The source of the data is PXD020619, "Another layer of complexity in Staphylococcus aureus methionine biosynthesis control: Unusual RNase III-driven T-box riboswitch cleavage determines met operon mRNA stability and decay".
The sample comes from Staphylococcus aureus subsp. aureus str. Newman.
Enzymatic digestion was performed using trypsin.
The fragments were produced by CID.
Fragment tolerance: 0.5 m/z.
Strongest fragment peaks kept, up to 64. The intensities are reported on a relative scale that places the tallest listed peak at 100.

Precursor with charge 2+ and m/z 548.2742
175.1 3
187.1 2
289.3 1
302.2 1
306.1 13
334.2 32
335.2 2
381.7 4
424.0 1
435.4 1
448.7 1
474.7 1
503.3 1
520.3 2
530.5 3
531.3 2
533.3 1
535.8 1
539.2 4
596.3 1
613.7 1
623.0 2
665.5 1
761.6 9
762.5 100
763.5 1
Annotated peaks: 762.5 y6, 381.7 y6++, 334.2 b2, 306.1 a2, 539.2 parent-H2O++, 763.5 y6 13C
Peptide call: FWPFSEFK(+8.01)
Est. probability: 98%
PTMs: a heavy SILAC label on K8; Chemical formula: C51[13C]6H70N8[15N]2O12; Calculated mass: 1094.5317 Da; Mass error: +2.0 ppm; Matched intensity: 80%; Bond coverage: 1 of 7; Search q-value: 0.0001